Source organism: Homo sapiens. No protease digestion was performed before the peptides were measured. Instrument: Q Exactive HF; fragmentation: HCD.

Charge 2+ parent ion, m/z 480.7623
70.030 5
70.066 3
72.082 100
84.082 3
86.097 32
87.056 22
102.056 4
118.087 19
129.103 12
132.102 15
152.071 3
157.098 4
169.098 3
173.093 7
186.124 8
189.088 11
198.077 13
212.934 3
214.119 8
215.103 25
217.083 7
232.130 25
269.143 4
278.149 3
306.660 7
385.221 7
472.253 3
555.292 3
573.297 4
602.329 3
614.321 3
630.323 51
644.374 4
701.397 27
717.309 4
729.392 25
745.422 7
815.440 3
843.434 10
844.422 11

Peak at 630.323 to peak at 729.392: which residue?
The separation is 99.069, consistent with valine (V) at residue mass 99.068.

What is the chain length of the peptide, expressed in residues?
9 residues long.

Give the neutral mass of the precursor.
959.510 Da, the result of (m/z minus 1.00728) times 2.

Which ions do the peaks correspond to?
y1 +V	118.09
y2 +N	232.13
b3 +RLD	385.22
b4 +S	472.25
b5 +T	573.30
b6 +G	630.32
b7 +V	729.39
b8 +N	843.43
y2-H2O	214.12
y2-NH3	215.10
b5-H2O	555.29
b5-H2O(2+)	278.15
b6-H2O(2+)	306.66
a6	602.33
a7	701.40
a8	815.44
internal-GV-CO	129.10
internal-GV	157.10
internal-ST	189.09
imm(V)	72.08
imm(L/I)	86.10
imm(N)	87.06

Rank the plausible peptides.
* RLDSTGVNV (confident, 99%)